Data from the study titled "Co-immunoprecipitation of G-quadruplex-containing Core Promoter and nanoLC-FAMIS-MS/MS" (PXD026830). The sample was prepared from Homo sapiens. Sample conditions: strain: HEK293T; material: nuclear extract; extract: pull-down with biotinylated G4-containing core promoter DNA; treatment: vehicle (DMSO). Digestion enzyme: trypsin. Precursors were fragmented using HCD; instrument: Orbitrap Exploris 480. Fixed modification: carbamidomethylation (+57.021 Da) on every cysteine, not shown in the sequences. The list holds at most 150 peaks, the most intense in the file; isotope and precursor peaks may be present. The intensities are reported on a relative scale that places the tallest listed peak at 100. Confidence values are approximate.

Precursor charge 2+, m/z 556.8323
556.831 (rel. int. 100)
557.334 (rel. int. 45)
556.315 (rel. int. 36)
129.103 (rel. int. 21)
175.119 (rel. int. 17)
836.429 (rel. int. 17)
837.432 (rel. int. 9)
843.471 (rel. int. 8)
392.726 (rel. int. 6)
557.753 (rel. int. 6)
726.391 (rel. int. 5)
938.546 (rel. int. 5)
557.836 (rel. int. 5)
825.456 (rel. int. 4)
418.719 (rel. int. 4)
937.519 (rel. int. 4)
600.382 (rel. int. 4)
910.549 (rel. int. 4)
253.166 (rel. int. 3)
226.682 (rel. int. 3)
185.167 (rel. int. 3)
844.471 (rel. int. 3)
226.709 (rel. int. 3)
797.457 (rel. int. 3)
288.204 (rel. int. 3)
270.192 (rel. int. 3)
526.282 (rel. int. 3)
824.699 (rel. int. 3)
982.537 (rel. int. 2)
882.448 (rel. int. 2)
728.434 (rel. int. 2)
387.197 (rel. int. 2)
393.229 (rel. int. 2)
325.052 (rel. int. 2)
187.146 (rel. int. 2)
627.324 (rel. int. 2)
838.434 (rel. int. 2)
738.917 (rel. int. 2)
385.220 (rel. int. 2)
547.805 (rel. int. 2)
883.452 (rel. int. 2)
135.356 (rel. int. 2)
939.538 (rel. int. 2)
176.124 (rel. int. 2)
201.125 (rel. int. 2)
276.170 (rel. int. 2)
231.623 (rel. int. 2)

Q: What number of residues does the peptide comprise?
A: A total of 10 residues.

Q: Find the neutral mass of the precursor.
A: 1111.650 Da, i.e. (m/z − 1.00728) × 2.

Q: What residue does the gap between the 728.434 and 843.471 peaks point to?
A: The two peaks differ by 115.037; this matches aspartate (D), residue mass 115.027.

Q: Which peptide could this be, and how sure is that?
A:
- LRDQGGVVLR | very high

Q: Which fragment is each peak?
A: 175.119 y1+, 176.124 y1+ M+1, 253.166 b2-NH3+, 270.192 b2+, 288.204 y2+, 385.220 b3+, 556.831 parent++, 557.334 parent++ M+1, 557.836 parent++ M+2, 600.382 y6+, 627.324 b6+, 726.391 b7+, 728.434 y7+, 825.456 b8+, 843.471 y8+, 844.471 y8+ M+1, 910.549 a9+, 938.546 b9+, 982.537 y9-NH3+

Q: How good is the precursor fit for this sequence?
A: The m/z calculates to 556.8304, so the error is +3.5 ppm.

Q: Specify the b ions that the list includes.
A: b2, b3, b6, b7, b8 and b9.

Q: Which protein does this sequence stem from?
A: Bromodomain-containing protein 1 (BRD1, O95696), residues 655 to 664.